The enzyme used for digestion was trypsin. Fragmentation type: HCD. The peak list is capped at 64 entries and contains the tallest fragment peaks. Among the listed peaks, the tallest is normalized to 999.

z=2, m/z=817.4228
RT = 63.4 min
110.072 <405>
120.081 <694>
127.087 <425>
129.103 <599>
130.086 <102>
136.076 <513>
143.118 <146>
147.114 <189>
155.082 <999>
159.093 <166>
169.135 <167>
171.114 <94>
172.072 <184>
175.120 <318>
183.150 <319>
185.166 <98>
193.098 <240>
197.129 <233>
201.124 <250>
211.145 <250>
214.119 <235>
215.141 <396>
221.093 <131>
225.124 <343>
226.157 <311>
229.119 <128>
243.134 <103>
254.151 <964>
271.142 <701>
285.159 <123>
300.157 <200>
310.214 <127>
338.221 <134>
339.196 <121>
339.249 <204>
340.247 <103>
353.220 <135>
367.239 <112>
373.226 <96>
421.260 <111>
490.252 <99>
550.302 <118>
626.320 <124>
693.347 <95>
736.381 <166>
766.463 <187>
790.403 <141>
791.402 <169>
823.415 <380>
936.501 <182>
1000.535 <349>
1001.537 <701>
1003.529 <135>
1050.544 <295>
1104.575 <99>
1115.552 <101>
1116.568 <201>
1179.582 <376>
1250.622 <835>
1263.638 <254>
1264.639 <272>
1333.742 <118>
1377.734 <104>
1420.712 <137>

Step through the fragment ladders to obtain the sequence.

The precursor ion at m/z 817.4228 carries charge 2+, so its neutral mass is 1632.831 Da.

Take water plus a proton (19.018) as the start and read the y series from the C-terminus:
y1 175.120: +156.102 = R
y3 421.260: +246.140 = a gap (could be F + V, in either order)
y4 550.302: +129.042 = E
y5 736.381: +186.079 = W
y6 823.415: +87.034 = S
y7 936.501: +113.086 = L/I
y8 1050.544: +114.043 = N
y9 1179.582: +129.038 = E
y10 1250.622: +71.040 = A
y12 1420.712: +170.090 = a gap (could be A + V, or G + L/I, in either order)
Gap between the last y ion and the whole peptide (MH+): 213.13 = a gap (could be G + R, or N + V, in either order)

b ladder, starting at 1.007 for a proton, read from the N-terminus:
b2 214.119: +213.112 = a gap (could be G + R, or N + V, in either order)
b3 271.142: +57.023 = G

From b 271.142, y 1250.622 and the neutral mass: 113.08 = L/I

Reading, N- to C-terminus: {213.112}GLAENLSWE{246.140}R (unresolved stretches are given as masses). I and L are not distinguished.

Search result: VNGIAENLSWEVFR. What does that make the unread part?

The gap of 213.112 is VN, calculated 213.111.
The gap of 246.140 is VF, calculated 246.137.
Total: 1632.826 Da calculated, 1632.831 Da from the precursor.

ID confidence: almost certain
Peak annotations: 120.081 is imm. F, 159.093 is imm. W, 175.120 is y1+, 214.119 is b2+, 271.142 is b3+, 285.159 is int NGI, 421.260 is y3+, 550.302 is y4+, 736.381 is y5+, 823.415 is y6+, 936.501 is y7+, 1050.544 is y8+, 1179.582 is y9+, 1250.622 is y10+, 1420.712 is y12+